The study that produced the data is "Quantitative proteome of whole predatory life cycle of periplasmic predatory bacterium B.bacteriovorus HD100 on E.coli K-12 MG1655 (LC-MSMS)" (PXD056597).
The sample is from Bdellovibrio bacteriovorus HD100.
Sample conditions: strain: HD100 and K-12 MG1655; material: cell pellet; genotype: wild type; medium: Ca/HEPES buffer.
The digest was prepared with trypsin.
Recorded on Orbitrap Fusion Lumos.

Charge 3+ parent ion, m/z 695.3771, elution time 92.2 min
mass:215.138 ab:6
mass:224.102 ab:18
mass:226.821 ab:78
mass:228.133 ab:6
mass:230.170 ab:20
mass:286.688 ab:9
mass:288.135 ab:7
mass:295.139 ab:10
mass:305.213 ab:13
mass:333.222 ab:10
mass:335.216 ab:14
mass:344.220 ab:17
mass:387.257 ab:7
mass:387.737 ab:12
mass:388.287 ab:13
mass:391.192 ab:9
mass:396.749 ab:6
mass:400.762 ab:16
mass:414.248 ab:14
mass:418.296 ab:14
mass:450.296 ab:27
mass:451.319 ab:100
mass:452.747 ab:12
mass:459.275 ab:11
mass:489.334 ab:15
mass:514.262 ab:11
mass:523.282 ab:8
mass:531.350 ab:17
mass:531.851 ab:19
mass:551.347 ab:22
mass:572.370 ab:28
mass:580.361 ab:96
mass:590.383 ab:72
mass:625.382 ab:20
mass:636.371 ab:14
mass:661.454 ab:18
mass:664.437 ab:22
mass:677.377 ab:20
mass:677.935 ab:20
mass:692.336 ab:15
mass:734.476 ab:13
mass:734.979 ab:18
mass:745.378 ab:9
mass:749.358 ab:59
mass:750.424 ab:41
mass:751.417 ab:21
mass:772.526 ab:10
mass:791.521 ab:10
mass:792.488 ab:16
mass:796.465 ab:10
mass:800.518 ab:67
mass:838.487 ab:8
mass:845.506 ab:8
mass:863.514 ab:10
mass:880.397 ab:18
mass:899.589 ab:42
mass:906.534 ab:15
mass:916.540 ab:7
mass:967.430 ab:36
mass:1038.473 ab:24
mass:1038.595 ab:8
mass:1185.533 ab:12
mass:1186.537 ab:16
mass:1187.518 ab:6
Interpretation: [TMTpro]-LATPLVFASMGGLMSER (0.99)
PTMs: a TMTpro tag on the N-terminus
Molecular formula: C86[13C]7H155N21[15N]2O26S2
Mass error: -1.7 ppm
Share of listed intensity explained: 34%
Backbone bonds with an ion: 11 of 16
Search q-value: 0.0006
Protein match: Sugar ABC transporter, permease protein (rbsC, Q6MQM3)
Neutral mass: 2083.109 Da
Stretches of unproven order: P4-L5, G12-M14, S15-R17
Fragment matches: 228.133: int(GGL), 305.213: intact tag, 391.192: y3, 418.296: b1, 489.334: b2, 572.370: b3-18, 590.383: b3, 692.336: y6, 749.358: y7, 772.526: a5, 800.518: b5, 880.397: y8, 899.589: b6, 967.430: y9, 1038.473: y10, 1185.533: y11, 1186.537: y11 M+1